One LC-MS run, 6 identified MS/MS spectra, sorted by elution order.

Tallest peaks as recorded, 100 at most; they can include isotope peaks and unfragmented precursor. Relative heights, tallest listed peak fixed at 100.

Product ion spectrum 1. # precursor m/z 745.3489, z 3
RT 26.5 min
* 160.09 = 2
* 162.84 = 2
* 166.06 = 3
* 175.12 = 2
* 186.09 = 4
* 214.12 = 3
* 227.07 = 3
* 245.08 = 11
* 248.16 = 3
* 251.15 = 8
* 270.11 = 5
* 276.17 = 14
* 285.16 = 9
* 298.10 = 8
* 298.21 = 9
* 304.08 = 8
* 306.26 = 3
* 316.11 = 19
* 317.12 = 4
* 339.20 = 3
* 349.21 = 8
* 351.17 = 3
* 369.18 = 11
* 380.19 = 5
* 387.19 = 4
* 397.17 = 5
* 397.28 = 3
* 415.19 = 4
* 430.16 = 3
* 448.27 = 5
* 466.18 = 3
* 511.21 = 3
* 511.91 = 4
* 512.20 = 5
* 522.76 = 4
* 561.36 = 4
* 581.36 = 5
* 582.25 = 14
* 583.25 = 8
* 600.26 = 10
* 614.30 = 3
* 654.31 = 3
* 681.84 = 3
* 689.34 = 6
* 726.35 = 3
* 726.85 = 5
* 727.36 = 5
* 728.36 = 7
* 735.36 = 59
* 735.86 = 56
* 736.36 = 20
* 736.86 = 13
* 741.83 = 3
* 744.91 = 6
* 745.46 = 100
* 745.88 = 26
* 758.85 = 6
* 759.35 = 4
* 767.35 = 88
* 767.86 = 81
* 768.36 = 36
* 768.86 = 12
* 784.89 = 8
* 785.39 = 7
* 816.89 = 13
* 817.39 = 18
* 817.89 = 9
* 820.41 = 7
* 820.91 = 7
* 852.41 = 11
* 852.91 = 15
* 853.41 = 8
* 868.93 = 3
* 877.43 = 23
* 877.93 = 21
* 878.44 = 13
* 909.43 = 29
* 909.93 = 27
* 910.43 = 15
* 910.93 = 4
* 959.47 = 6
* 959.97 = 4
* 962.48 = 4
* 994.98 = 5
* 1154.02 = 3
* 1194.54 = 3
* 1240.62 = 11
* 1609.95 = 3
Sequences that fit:
#1 EDAVNAVPSM(+15.99)GTPTGGNRGETR picked at isotope +2: fairly high, 90%
Theoretical neutral mass: 2231.0237 Da
Intensity explained: 67%
Residues the ladder does not order: E1-D2, P8-T12, P13-E20
Peak annotations: 175.12 [y(1)], 186.09 [NA internal], 214.12 [VN internal], 227.07 [b(2)-H2O], 245.08 [b(2)], 276.17 [y(2)], 285.16 [AVN internal], 298.10 [b(3)-H2O], 316.11 [b(3)], 317.12 [b(3) isotope], 397.17 [b(4)-H2O], 511.21 [b(5)-H2O], 512.20 [b(5)-NH3], 522.76 [y(10)++], 582.25 [b(6)-H2O], 600.26 [b(6)], 735.36 [y(15)-CH4SO++], 735.86 [y(15)-CH4SO++ isotope], 736.36 [y(15)-CH4SO++ 2nd isotope], 736.86 [y(15)-CH4SO++ 3rd isotope], 758.85 [y(15)-NH3++], 759.35 [y(15)-NH3++ isotope], 767.35 [y(15)++], 767.86 [y(15)++ isotope], 768.36 [y(15)++ 2nd isotope], 768.86 [y(15)++ 3rd isotope], 784.89 [y(16)-CH4SO++], 785.39 [y(16)-CH4SO++ isotope], 816.89 [y(16)++], 817.39 [y(16)++ isotope], 817.89 [y(16)++ 2nd isotope], 820.41 [y(17)-CH4SO++], 820.91 [y(17)-CH4SO++ isotope], 852.41 [y(17)++], 852.91 [y(17)++ isotope], 877.43 [y(18)-CH4SO++], 877.93 [y(18)-CH4SO++ isotope], 909.43 [y(18)++], 909.93 [y(18)++ isotope], 910.43 [y(18)++ 2nd isotope], 910.93 [y(18)++ 3rd isotope]

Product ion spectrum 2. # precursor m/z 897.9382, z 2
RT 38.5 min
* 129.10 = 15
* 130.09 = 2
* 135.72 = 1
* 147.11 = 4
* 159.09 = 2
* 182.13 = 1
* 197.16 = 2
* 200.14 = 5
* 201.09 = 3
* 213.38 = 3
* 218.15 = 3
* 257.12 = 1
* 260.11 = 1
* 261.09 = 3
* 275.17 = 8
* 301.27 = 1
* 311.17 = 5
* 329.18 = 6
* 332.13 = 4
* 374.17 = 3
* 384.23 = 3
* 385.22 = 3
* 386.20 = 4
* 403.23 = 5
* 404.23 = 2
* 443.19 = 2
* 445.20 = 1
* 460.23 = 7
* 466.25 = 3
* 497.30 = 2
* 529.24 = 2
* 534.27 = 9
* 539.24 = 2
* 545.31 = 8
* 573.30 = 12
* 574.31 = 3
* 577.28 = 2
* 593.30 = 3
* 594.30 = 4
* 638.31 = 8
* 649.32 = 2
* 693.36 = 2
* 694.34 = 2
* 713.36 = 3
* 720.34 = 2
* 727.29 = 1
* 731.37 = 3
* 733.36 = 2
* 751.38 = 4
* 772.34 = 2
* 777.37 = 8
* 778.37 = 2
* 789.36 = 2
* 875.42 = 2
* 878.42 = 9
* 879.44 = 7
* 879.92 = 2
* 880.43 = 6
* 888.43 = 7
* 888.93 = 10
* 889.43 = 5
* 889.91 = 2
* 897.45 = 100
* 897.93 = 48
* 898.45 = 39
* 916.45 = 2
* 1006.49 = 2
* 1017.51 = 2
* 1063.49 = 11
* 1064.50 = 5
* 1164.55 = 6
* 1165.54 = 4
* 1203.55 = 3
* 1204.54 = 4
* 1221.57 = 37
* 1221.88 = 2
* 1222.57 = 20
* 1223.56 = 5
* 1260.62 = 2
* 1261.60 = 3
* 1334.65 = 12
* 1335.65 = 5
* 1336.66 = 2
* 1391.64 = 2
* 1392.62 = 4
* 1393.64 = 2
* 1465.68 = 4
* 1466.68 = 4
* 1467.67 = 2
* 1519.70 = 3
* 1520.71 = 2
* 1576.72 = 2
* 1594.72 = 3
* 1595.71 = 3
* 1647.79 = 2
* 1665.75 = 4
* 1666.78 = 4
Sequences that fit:
#1 KAEMIGTGQTGWMQGAK picked at isotope +1: high, 99%
Theoretical neutral mass: 1792.8600 Da
Intensity explained: 55%
Residues the ladder does not order: none
Peak annotations: 129.10 [y(1)-H2O], 130.09 [y(1)-NH3], 147.11 [y(1)], 159.09 [imm(W)], 182.13 [b(2)-H2O], 200.14 [b(2)], 201.09 [AE internal], 218.15 [y(2)], 257.12 [QGA internal], 260.11 [MQ internal], 261.09 [EM internal], 275.17 [y(3)], 311.17 [b(3)-H2O], 329.18 [b(3)], 332.13 [AEM internal], 374.17 [EMI internal], 385.22 [y(4)-H2O], 386.20 [y(4)-NH3], 403.23 [y(4)], 404.23 [y(4) isotope], 443.19 [b(4)-NH3], 460.23 [b(4)], 529.24 [b(11)-NH3++], 534.27 [y(5)], 545.31 [a(5)], 573.30 [b(5)], 574.31 [b(5) isotope], 713.36 [b(7)-H2O], 720.34 [y(6)], 731.37 [b(7)], 733.36 [y(14)++], 777.37 [y(7)], 778.37 [y(7) isotope], 789.36 [y(15)-NH3++], 878.42 [y(8)], 888.43 [parent-H2O++], 888.93 [parent-NH3++], 889.43 [parent-NH3++ isotope], 916.45 [b(9)], 1006.49 [y(9)], 1017.51 [b(10)], 1063.49 [y(10)], 1064.50 [y(10) isotope], 1164.55 [y(11)], 1165.54 [y(11) isotope], 1203.55 [y(12)-H2O], 1204.54 [y(12)-NH3], 1221.57 [y(12)], 1222.57 [y(12) isotope], 1223.56 [y(12) 2nd isotope], 1260.62 [b(12)], 1334.65 [y(13)], 1335.65 [y(13) isotope], 1336.66 [y(13) 2nd isotope], 1391.64 [b(13)], 1465.68 [y(14)], 1466.68 [y(14) isotope], 1519.70 [b(14)], 1520.71 [b(14) isotope], 1576.72 [b(15)], 1594.72 [y(15)], 1595.71 [y(15) isotope], 1647.79 [b(16)], 1665.75 [y(16)]

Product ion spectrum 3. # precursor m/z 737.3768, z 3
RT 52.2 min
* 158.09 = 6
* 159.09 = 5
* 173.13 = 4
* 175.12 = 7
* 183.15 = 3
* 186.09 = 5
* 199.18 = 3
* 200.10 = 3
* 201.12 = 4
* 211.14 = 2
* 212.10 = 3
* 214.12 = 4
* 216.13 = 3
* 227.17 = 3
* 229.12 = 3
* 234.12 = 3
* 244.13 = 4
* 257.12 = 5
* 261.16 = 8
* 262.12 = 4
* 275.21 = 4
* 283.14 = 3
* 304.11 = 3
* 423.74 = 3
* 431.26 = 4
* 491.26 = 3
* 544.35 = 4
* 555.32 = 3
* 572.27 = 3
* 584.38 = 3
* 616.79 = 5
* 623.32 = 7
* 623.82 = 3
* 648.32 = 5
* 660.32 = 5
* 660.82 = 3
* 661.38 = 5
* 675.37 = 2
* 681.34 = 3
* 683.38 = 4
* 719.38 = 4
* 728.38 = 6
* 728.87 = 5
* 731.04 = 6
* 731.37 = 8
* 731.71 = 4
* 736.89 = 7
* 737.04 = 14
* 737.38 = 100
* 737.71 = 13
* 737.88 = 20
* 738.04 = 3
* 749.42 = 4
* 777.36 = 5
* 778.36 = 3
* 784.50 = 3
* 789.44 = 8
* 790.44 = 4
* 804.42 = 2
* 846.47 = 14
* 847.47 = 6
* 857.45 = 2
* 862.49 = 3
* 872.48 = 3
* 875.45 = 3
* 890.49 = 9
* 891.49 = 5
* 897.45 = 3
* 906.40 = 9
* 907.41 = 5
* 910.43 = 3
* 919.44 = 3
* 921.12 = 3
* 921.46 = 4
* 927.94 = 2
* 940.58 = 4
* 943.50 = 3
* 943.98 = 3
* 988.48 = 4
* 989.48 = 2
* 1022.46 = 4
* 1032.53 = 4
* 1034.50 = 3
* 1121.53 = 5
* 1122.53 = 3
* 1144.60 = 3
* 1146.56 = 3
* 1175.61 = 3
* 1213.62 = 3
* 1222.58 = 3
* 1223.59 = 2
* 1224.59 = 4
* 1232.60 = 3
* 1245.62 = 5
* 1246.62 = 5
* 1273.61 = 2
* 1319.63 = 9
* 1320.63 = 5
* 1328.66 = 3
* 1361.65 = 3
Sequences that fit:
#1 FRFPLQTPTSKEEFYYR picked at isotope +1: high, 99%
Theoretical neutral mass: 2208.1004 Da
Intensity explained: 45%
Residues the ladder does not order: F1-L5, F14-Y16
Peak annotations: 158.09 [y(1)-NH3], 175.12 [y(1)], 648.32 [y(4)], 660.32 [y(10)++], 660.82 [y(10)++ isotope], 661.38 [b(5)], 731.04 [parent-H2O+++], 731.37 [parent-H2O+++ isotope], 731.71 [parent-H2O+++ 2nd isotope], 737.04 [parent+++], 737.38 [parent+++ isotope], 777.36 [y(5)], 778.36 [y(5) isotope], 789.44 [b(6)], 790.44 [b(6) isotope], 872.48 [b(7)-H2O], 890.49 [b(7)], 891.49 [b(7) isotope], 906.40 [y(6)], 927.94 [b(15)-NH3++], 1034.50 [y(7)], 1121.53 [y(8)], 1122.53 [y(8) isotope], 1175.61 [b(10)], 1222.58 [y(9)], 1223.59 [y(9) isotope], 1319.63 [y(10)], 1320.63 [y(10) isotope]

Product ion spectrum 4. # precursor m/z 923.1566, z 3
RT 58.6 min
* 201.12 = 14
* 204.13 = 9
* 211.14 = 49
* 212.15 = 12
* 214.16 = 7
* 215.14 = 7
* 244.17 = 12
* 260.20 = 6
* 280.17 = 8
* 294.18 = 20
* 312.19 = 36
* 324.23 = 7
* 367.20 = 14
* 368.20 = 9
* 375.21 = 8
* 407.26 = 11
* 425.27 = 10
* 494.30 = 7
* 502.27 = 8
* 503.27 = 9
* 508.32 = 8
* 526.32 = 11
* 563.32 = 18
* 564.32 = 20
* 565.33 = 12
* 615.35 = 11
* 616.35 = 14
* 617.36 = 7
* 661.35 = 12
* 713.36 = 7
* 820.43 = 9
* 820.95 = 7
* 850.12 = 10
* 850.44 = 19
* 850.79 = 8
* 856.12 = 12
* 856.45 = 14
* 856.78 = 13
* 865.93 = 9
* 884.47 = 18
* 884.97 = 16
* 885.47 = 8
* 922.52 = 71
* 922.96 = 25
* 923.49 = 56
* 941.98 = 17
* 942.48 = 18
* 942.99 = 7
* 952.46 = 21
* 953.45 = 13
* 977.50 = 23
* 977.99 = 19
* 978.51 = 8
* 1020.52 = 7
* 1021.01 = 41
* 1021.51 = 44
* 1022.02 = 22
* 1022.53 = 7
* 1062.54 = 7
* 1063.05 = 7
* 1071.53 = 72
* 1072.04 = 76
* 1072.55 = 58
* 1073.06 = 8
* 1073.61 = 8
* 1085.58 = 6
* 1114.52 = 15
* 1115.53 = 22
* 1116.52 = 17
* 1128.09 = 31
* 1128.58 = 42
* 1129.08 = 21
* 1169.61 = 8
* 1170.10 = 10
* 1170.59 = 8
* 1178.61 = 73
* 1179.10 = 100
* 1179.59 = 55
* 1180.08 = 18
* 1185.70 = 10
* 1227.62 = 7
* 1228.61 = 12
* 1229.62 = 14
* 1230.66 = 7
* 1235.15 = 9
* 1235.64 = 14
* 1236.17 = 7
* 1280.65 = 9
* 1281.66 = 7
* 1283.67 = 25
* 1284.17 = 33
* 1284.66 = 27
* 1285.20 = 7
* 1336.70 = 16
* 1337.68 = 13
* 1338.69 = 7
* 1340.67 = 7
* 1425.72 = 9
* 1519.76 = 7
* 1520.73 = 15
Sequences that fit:
#1 VTPITLTSADQFRPGPPPMVGSEQLK picked at isotope +1: high, 99%
Theoretical neutral mass: 2765.4422 Da
Intensity explained: 53%
Residues the ladder does not order: V1-T2, F12-R13, P14-P16, P17-V20, G21-Q24, L25-K26
Peak annotations: 201.12 [b(2)], 260.20 [y(2)], 280.17 [b(3)-H2O], 294.18 [TPI-H2O internal], 312.19 [TPI internal], 425.27 [PITL internal], 494.30 [b(5)-H2O], 526.32 [PITLT internal], 661.35 [y(6)], 820.43 [y(15)++], 856.12 [y(24)+++], 884.47 [y(16)++], 884.97 [y(16)++ isotope], 885.47 [y(16)++ 2nd isotope], 941.98 [y(17)++], 942.48 [y(17)++ isotope], 977.50 [y(18)++], 977.99 [y(18)++ isotope], 1021.01 [y(19)++], 1021.51 [y(19)++ isotope], 1022.02 [y(19)++ 2nd isotope], 1062.54 [y(20)-H2O++], 1063.05 [y(20)-H2O++ isotope], 1071.53 [y(20)++], 1072.04 [y(20)++ isotope], 1085.58 [y(10)], 1128.09 [y(21)++], 1128.58 [y(21)++ isotope], 1129.08 [y(21)++ 2nd isotope], 1169.61 [y(22)-H2O++], 1178.61 [y(22)++], 1179.10 [y(22)++ isotope], 1179.59 [y(22)++ 2nd isotope], 1235.15 [y(23)++], 1283.67 [y(24)++], 1284.17 [y(24)++ isotope], 1284.66 [y(24)++ 2nd isotope], 1336.70 [y(13)]

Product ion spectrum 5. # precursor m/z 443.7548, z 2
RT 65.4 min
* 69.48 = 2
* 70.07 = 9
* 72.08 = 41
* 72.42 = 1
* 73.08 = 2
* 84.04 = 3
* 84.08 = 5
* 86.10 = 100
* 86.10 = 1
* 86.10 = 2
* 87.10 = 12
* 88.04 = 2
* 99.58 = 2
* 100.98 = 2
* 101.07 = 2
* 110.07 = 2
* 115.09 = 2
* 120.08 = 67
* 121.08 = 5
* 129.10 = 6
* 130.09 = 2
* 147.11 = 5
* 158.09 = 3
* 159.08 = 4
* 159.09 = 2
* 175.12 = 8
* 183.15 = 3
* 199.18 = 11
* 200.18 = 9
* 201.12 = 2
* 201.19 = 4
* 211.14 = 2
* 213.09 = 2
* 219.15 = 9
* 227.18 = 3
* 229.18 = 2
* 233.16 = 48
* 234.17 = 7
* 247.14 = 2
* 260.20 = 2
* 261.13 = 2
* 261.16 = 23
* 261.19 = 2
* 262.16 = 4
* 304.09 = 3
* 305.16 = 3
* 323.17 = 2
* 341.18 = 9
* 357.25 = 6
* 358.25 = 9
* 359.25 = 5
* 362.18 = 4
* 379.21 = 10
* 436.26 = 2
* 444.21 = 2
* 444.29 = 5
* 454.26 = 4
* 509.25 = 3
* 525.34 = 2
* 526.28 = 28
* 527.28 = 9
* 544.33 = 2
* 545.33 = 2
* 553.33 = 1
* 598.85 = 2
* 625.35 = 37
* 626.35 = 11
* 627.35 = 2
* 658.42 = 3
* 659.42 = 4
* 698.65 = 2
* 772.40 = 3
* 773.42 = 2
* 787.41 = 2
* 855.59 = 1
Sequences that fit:
#1 LFVFGFR picked at isotope +1: high, 98%
Theoretical neutral mass: 884.4909 Da
Intensity explained: 72%
Residues the ladder does not order: L1-F2, G5-F6
Peak annotations: 72.08 [imm(V)], 73.08 [imm(V) isotope], 86.10 [imm(L/I)], 87.10 [imm(L/I) isotope], 120.08 [imm(F)], 121.08 [imm(F) isotope], 158.09 [y(1)-NH3], 175.12 [y(1)], 219.15 [FV-CO internal], 233.16 [a(2)], 234.17 [a(2) isotope], 247.14 [FV internal], 261.16 [b(2)], 262.16 [b(2) isotope], 305.16 [y(2)-NH3], 362.18 [y(3)-NH3], 379.21 [y(3)], 509.25 [y(4)-NH3], 526.28 [y(4)], 527.28 [y(4) isotope], 625.35 [y(5)], 626.35 [y(5) isotope], 627.35 [y(5) 2nd isotope]

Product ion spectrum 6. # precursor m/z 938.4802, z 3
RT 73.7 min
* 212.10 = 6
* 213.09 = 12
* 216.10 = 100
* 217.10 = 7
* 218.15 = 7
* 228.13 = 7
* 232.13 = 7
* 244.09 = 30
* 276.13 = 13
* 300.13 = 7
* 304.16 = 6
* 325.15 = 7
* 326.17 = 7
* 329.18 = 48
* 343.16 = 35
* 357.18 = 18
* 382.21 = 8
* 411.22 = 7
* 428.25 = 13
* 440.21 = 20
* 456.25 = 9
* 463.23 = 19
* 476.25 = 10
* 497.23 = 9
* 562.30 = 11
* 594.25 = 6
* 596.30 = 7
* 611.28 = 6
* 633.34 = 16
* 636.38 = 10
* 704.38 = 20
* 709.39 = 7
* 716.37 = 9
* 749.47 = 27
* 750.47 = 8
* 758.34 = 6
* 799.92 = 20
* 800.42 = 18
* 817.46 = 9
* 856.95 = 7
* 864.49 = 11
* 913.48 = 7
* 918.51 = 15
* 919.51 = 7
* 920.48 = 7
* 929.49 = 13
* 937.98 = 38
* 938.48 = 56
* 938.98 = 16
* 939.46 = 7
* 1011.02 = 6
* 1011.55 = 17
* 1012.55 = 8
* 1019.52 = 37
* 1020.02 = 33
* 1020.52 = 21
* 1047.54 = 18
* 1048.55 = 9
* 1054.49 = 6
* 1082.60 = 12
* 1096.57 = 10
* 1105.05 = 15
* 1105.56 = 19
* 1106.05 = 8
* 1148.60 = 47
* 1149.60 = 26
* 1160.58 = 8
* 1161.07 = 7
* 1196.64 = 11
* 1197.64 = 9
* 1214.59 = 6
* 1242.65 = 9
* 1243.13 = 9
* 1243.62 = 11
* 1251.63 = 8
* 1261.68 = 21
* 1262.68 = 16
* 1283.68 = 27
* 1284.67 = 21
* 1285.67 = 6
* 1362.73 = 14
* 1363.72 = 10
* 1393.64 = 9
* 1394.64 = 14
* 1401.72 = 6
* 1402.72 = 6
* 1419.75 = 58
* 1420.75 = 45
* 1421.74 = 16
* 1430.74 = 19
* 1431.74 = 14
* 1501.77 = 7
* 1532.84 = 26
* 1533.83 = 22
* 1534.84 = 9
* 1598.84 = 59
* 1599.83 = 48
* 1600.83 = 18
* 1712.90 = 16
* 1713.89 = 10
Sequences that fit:
#1 TNIFQGNPDLNPAFSNAFDLGYLKR picked at isotope +1: high, 99%
Theoretical neutral mass: 2811.3980 Da
Intensity explained: 52%
Residues the ladder does not order: T1-N2, G6-N7, P8-D9, G21-R25
Peak annotations: 212.10 [NP internal], 213.09 [PD internal], 216.10 [b(2)], 217.10 [b(2) isotope], 228.13 [NI internal], 276.13 [FQ internal], 300.13 [QGN internal], 326.17 [PDL internal], 329.18 [b(3)], 343.16 [DLN internal], 440.21 [NPDL internal], 476.25 [b(4)], 633.34 [y(11)-H2O++], 636.38 [y(5)], 749.47 [y(6)], 750.47 [y(6) isotope], 758.34 [b(7)-NH3], 799.92 [y(14)++], 800.42 [y(14)++ isotope], 856.95 [y(15)++], 864.49 [y(7)], 913.48 [y(16)++], 1011.02 [y(18)-NH3++], 1011.55 [y(8)], 1012.55 [y(8) isotope], 1019.52 [y(18)++], 1020.02 [y(18)++ isotope], 1020.52 [y(18)++ 2nd isotope], 1082.60 [y(9)], 1105.05 [y(20)++], 1105.56 [y(20)++ isotope], 1106.05 [y(20)++ 2nd isotope], 1160.58 [y(21)-NH3++], 1161.07 [y(21)-NH3++ isotope], 1196.64 [y(10)], 1197.64 [y(10) isotope], 1214.59 [b(11)], 1283.68 [y(11)], 1284.67 [y(11) isotope], 1285.67 [y(11) 2nd isotope], 1430.74 [y(12)], 1431.74 [y(12) isotope], 1501.77 [y(13)], 1598.84 [y(14)], 1599.83 [y(14) isotope], 1600.83 [y(14) 2nd isotope], 1712.90 [y(15)], 1713.89 [y(15) isotope]

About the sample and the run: Sample organism: Maribacter sp. MAR_2009_72. Conditions of this sample: strain: MAR_2009_72 (DSM 29384); material: cells; medium: HaHa_100V with 0.3 g/L casamino acids; treatment: galactose; dose: 2 g/L; time: harvest at OD600 0.25. For digestion, trypsin was used. The mass spectrometer used was Q Exactive HF, with HCD as the fragmentation method.